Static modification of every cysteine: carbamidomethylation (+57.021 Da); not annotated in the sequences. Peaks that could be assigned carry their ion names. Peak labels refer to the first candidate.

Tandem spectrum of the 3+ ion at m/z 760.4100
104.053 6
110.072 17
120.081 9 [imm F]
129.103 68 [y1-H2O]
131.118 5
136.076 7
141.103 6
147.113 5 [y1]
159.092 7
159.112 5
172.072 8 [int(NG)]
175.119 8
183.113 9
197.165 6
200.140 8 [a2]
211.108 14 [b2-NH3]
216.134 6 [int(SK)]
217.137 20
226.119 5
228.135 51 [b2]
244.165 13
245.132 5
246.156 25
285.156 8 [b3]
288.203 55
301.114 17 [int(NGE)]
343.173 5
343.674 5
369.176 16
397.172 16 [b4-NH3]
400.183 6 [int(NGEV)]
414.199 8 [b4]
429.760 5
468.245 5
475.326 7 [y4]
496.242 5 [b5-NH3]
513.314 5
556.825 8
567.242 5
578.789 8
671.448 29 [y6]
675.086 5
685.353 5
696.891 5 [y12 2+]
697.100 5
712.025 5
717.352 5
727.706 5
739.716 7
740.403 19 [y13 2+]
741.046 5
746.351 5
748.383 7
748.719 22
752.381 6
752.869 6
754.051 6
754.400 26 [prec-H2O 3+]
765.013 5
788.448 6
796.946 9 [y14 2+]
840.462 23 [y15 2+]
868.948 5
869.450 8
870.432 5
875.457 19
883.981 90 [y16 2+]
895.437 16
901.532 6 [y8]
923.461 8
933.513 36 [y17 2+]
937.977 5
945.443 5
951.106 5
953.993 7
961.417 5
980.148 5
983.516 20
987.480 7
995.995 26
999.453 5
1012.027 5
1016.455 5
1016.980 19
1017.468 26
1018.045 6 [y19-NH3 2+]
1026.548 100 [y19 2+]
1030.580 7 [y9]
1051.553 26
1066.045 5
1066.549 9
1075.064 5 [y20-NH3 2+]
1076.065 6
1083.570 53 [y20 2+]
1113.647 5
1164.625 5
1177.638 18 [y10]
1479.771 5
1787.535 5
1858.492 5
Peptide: INGEVSSISSKFETEPVSKLK, 0.99
Theoretical neutral mass: 2278.2056 Da
Mass error: +1.1 ppm
Bond coverage: 15 of 20
Protein's organism: Homo sapiens
Observed mass: 2278.208 Da

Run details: Taxon: Homo sapiens. Sample details: strain: K562; material: cytoplasmic fraction; extract: total protein; method: nanoLC-MS/MS Q Exactive Plus, data-dependent. enzyme=trypsin. These are HCD spectra.